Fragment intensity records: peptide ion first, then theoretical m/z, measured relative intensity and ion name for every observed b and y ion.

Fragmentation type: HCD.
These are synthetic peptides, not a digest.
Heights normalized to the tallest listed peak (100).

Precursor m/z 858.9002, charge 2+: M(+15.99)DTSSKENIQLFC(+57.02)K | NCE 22
mz[147.113]=6 [y1]
mz[263.070]=15 [b2]
mz[307.143]=56 [y2]
mz[364.117]=11 [b3]
mz[454.212]=38 [y3]
mz[567.296]=26 [y4]
mz[632.298]=15 [b11++]
mz[666.276]=5 [b6]
mz[677.345]=6 [y11++]
mz[695.354]=27 [y5]
mz[705.832]=13 [b12++]
mz[727.869]=100 [y12++]
mz[785.383]=4 [y13++]
mz[785.847]=12 [b13++]
mz[808.439]=3 [y6]
mz[922.482]=15 [y7]
mz[1022.446]=17 [b9]
mz[1051.524]=29 [y8]
mz[1150.505]=16 [b10]
mz[1179.619]=5 [y9]
mz[1263.589]=23 [b11]
mz[1266.651]=13 [y10]
mz[1353.683]=11 [y11]
mz[1410.657]=23 [b12]
mz[1570.688]=5 [b13]

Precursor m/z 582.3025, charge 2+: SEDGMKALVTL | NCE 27
mz[132.102]=35 [y1]
mz[217.082]=28 [b2]
mz[233.150]=100 [y2]
mz[332.109]=7 [b3]
mz[332.218]=4 [y3]
mz[389.130]=4 [b4]
mz[466.231]=3 [b9++]
mz[516.755]=19 [b10++]
mz[520.171]=6 [b5]
mz[644.434]=5 [y6]
mz[648.266]=5 [b6]
mz[719.303]=8 [b7]
mz[832.387]=31 [b8]
mz[931.455]=94 [b9]
mz[947.523]=26 [y9]
mz[1032.503]=25 [b10]

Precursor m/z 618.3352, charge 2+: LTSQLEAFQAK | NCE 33
mz[147.113]=9 [y1]
mz[215.139]=53 [b2]
mz[218.150]=22 [y2]
mz[346.208]=24 [y3]
mz[403.724]=2 [y7++]
mz[430.230]=13 [b4]
mz[467.753]=2 [y8++]
mz[493.277]=38 [y4]
mz[543.314]=4 [b5]
mz[564.314]=55 [y5]
mz[693.357]=94 [y6]
mz[743.393]=2 [b7]
mz[806.441]=100 [y7]
mz[934.499]=17 [y8]
mz[1021.531]=80 [y9]
mz[1122.579]=22 [y10]

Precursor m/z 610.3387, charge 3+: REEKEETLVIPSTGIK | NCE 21
mz[147.113]=6 [y1]
mz[260.197]=1 [y2]
mz[286.151]=1 [b2]
mz[301.679]=6 [y6++]
mz[317.218]=1 [y3]
mz[336.669]=1 [b5++]
mz[358.221]=5 [y7++]
mz[401.190]=12 [b6++]
mz[415.194]=3 [b3]
mz[451.714]=17 [b7++]
mz[505.298]=2 [y5]
mz[508.256]=60 [b8++]
mz[514.821]=2 [y10++]
mz[543.289]=4 [b4]
mz[557.791]=78 [b9++]
mz[602.351]=100 [y6]
mz[614.333]=80 [b10++]
mz[662.859]=1 [b11++]
mz[672.331]=4 [b5]
mz[715.435]=46 [y7]
mz[785.410]=7 [b14++]
mz[801.374]=6 [b6]
mz[814.503]=45 [y8]
mz[841.952]=5 [b15++]
mz[902.421]=2 [b7]
mz[927.587]=9 [y9]
mz[1015.505]=2 [b8]
mz[1028.635]=5 [y10]
mz[1114.574]=2 [b9]

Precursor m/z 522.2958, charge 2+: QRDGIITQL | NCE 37
mz[132.102]=29 [y1]
mz[260.160]=5 [y2]
mz[285.167]=10 [b2]
mz[361.208]=3 [y3]
mz[392.719]=3 [b7++]
mz[400.194]=4 [b3]
mz[457.215]=13 [b4]
mz[570.299]=100 [b5]
mz[683.383]=49 [b6]
mz[784.431]=13 [b7]
mz[912.490]=13 [b8]

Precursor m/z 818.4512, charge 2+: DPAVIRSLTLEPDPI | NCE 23
mz[213.087]=6 [b2]
mz[229.155]=100 [y2]
mz[284.124]=6 [b3]
mz[344.182]=9 [y3]
mz[383.193]=8 [b4]
mz[441.234]=100 [y4]
mz[496.277]=2 [b5]
mz[570.277]=40 [y5]
mz[598.338]=8 [b11++]
mz[646.864]=2 [b12++]
mz[652.378]=4 [b6]
mz[683.361]=6 [y6]
mz[704.378]=2 [b13++]
mz[752.904]=6 [b14++]
mz[784.409]=11 [y7]
mz[852.494]=17 [b8]
mz[897.493]=1 [y8]
mz[953.541]=11 [b9]
mz[984.525]=2 [y9]
mz[1066.625]=54 [b10]
mz[1140.626]=4 [y10]
mz[1195.668]=98 [b11]
mz[1253.710]=7 [y11]
mz[1292.721]=2 [b12]
mz[1407.748]=33 [b13]